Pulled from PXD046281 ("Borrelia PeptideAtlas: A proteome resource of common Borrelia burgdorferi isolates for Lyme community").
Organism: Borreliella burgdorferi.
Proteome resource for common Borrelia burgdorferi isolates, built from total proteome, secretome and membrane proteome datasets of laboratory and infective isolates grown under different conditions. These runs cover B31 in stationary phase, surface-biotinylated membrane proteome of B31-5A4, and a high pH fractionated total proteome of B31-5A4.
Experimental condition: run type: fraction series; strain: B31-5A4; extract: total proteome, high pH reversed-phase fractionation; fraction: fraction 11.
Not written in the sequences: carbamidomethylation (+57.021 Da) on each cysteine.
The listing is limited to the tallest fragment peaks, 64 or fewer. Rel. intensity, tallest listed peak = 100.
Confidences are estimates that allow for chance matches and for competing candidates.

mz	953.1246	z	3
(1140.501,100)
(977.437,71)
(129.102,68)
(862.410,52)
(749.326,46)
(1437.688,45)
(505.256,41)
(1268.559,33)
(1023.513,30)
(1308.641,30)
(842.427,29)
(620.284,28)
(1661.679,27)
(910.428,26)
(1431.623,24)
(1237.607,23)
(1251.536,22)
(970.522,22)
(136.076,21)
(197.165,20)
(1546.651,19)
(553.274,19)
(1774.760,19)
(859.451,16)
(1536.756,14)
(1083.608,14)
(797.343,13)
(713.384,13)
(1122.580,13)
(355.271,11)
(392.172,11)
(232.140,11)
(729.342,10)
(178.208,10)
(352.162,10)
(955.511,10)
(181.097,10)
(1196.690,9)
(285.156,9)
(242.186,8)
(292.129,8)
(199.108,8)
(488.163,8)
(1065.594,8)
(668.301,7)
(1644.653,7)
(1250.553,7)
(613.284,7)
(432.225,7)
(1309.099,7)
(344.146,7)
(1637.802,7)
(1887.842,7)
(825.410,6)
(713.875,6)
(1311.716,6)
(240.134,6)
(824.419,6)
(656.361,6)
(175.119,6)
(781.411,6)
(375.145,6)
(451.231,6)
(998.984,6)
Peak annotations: [(136.08, "imm Y"), (175.12, "y1+"), (232.14, "y2+"), (242.19, "b2+"), (292.13, "YQ internal"), (344.15, "IDD internal"), (355.27, "b3+"), (375.15, "y3-NH3+"), (392.17, "y3+"), (488.16, "NEDE internal"), (505.26, "y4+"), (620.28, "y5+"), (656.36, "b11++"), (713.38, "b6+"), (713.88, "b12++"), (749.33, "y6+"), (824.42, "b7-H2O+"), (825.41, "b7-H2O+ 13C"), (842.43, "b7+"), (862.41, "y7+"), (910.43, "y22+++"), (970.52, "b8+"), (977.44, "y8+"), (1065.59, "b9-H2O+"), (1083.61, "b9+"), (1140.50, "y9+"), (1196.69, "b10+"), (1250.55, "y10-H2O+"), (1251.54, "y10-NH3+"), (1268.56, "y10+"), (1311.72, "b11+"), (1431.62, "y11+"), (1546.65, "y12+"), (1644.65, "y13-NH3+"), (1661.68, "y13+"), (1774.76, "y14+"), (1887.84, "y15+")]
Peptide call: KIINEDEKIIDDYQYDIEDLCGR - near certain, 99%
Formula: C123H193N31O45S
Calculated monoisotopic mass: 2856.3488 Da
Intensity explained: 64%
Cleavages seen: 20 of 22